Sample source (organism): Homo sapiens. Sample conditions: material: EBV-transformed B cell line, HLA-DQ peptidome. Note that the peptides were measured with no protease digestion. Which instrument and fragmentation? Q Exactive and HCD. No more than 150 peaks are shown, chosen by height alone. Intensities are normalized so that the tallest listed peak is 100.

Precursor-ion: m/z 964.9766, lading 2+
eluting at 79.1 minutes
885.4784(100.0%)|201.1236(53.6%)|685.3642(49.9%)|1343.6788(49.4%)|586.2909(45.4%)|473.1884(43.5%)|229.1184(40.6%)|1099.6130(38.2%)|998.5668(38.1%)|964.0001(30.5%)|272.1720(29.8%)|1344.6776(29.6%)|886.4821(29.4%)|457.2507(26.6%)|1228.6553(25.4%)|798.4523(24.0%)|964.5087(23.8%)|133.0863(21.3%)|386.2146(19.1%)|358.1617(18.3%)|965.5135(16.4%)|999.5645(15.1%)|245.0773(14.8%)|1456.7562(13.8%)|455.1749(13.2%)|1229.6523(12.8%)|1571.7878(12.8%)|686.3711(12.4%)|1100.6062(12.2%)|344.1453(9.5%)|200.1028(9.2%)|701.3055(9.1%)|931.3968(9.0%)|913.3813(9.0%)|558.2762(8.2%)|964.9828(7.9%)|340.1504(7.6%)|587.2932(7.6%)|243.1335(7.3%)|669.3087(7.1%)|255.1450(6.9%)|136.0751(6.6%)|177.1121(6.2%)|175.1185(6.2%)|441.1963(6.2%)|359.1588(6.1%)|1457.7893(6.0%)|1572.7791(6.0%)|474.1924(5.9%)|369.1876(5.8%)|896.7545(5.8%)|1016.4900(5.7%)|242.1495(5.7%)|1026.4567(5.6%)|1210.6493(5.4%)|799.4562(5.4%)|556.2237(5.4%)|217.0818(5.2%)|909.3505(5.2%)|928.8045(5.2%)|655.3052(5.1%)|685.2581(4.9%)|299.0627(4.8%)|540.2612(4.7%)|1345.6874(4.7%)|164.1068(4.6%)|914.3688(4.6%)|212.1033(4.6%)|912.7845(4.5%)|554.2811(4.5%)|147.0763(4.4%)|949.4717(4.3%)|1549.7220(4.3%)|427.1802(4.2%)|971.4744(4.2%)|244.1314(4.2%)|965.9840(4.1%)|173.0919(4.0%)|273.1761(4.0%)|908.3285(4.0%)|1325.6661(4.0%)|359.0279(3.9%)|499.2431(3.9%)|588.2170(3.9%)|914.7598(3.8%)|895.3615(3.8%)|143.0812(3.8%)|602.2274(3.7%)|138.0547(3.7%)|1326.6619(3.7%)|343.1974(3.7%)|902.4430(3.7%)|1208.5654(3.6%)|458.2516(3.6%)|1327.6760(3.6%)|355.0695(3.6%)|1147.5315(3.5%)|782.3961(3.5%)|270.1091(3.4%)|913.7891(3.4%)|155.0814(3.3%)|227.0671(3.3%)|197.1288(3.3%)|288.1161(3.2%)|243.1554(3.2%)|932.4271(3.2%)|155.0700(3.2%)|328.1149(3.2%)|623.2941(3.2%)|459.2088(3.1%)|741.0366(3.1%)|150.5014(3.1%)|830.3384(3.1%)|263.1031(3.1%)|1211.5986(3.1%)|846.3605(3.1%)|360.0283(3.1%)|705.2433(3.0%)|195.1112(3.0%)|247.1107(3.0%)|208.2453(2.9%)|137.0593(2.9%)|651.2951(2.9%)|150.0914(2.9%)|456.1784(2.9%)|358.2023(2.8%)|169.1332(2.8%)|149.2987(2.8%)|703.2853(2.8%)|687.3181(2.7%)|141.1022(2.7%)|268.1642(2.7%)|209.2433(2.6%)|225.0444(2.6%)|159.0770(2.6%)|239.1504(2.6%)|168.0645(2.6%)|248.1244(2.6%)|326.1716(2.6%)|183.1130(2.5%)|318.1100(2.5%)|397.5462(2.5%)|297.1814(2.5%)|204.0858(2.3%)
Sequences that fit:
1. DLEDLDETISIVEANPR - 99%
Molecular formula: C81H133N21O33
Theoretical neutral mass: 1927.9375 Da
Share of listed intensity explained: 67%
Backbone bonds with an ion: 14 of 16
Source protein: Syntaxin-6 (STX6, O43752)
Position in protein: 60-76
Marked peaks:
y(1)	175.1185
a(2)	201.1236
internal NP	212.1033
internal ED-CO	217.0818
internal ED-H2O	227.0671
b(2)	229.1184
internal LE	243.1335
internal ED	245.0773
y(2)-NH3	255.1450
y(2)	272.1720
y(2) isotope	273.1761
b(3)-H2O	340.1504
internal DLD	344.1453
b(3)	358.1617
y(3)-NH3	369.1876
y(3)	386.2146
b(4)-H2O	455.1749
b(4)-H2O isotope	456.1784
y(4)	457.2507
y(4) isotope	458.2516
internal LDET	459.2088
b(4)	473.1884
b(4) isotope	474.1924
y(5)	586.2909
y(5) isotope	587.2932
y(6)	685.3642
y(6) isotope	686.3711
b(6)	701.3055
y(7)	798.4523
y(7) isotope	799.4562
b(7)	830.3384
y(8)	885.4784
y(8) isotope	886.4821
b(8)-H2O	913.3813
b(8)	931.3968
parent++	964.9828
y(9)	998.5668
y(9) isotope	999.5645
b(9)-H2O	1026.4567
y(10)	1099.6130
y(11)-H2O	1210.6493
y(11)	1228.6553
y(11) isotope	1229.6523
b(12)-H2O	1325.6661
b(12)-H2O isotope	1326.6619
b(12)-H2O 2nd isotope	1327.6760
b(12)	1343.6788
b(12) isotope	1344.6776
b(12) 2nd isotope	1345.6874
y(13)	1456.7562
y(14)	1571.7878
y(14) isotope	1572.7791